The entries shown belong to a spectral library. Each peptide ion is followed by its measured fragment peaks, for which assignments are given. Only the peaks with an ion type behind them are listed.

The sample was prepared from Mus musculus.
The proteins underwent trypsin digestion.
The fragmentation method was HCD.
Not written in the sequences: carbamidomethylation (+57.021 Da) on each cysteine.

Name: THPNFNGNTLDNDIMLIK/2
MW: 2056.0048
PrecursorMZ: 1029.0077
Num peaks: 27
104.0531 11 Imm-M
110.0715 43 Imm-H
120.0810 26 Imm-F
129.1022 32 y1-H2O+
130.0861 12 y1-NH3+
147.1125 38 y1+
211.1183 10 a2+
221.1032 8 b2-H2O+
239.1134 100 b2+
260.1966 32 y2+
345.1038 8 internal DND
359.1714 19 internal PNF
373.2806 17 y3+
504.3191 19 y4+
617.4036 9 y5+
712.2954 14 b13-NH3++
720.8096 22 b13++
777.3511 8 b14++
846.4716 13 y7+
901.4444 12 y16-NH3++
901.9435 15 y16-NH3++ iso1
909.9532 19 y16++
910.4572 32 y16++ iso1
961.4987 10 y8+
1175.6328 10 y10+
1440.6094 9 b13+
1818.8973 11 y16+
Confidence: 99%

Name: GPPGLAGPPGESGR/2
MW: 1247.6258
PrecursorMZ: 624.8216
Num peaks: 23
102.0553 6 Imm-E
127.0867 100 a2+
155.0814 67 b2+
175.1189 15 y1+
226.1185 17 internal AGP
252.1339 12 b3+
268.1657 7 internal PGL
309.1554 18 b4+
319.1722 10 y3+
394.2443 21 a5+
422.2395 23 b5+
465.2823 9 a6+
493.2770 18 b6+
547.7820 5 y12++
550.2994 7 b7+
596.3090 17 y13++
602.2876 7 y6+
699.3411 36 y7+
756.3629 60 y8+
827.3997 62 y9+
940.4835 11 y10+
997.5059 22 y11+
1094.5582 91 y12+
Confidence: 99%

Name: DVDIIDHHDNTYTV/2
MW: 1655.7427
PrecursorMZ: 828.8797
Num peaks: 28
110.0716 18 Imm-H
118.0863 5 y1+
136.0757 42 Imm-Y
187.1076 84 a2+
201.1233 26 y2-H2O+
215.1026 42 b2+
219.1338 38 y2+
229.1183 8 internal DI
237.1232 13 internal TY-CO
253.0930 5 internal DH
265.1179 16 internal TY
330.1293 100 b3+
390.1520 5 internal DHH
415.2190 13 a4+
443.2134 24 b4+
530.7399 6 b9++
531.2377 7 b9++ iso1
587.7597 32 b10++
629.2780 67 b11-H2O++
638.2833 23 b11++
761.3341 9 b13-H2O++
808.3817 6 b7+
945.4402 5 b8+
968.4235 4 y8-H2O+
986.4317 6 y8+
1060.4631 7 b9+
1214.5336 5 y10+
1257.5492 8 b11-H2O+
Confidence: 99%

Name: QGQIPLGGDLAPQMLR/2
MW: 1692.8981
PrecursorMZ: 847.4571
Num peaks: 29
101.0714 4 a1+
169.0604 3 b2-NH3+
175.1188 10 y1+
183.1490 35 internal IP-CO
186.0872 5 b2+
211.1438 15 internal IP
228.1341 3 internal LGG
229.1177 2 internal DL
268.1649 8 internal PLG
288.2018 4 y2+
297.1188 100 b3-NH3+
325.1868 5 internal PLGG
343.1603 3 internal LGGD
410.2026 23 b4-NH3+
419.2432 2 y3+
440.2142 24 internal PLGGD
507.2555 6 b5-NH3+
553.2976 10 internal PLGGDL
627.3289 4 y5-NH3+
634.3442 47 y12++
644.3538 59 y5+
690.8867 2 y13++
715.3909 21 y6+
828.4741 19 y7+
943.5008 5 y8+
1000.5233 13 y9+
1057.5443 53 y10+
1170.6274 10 y11+
1267.6814 60 y12+
Confidence: 99%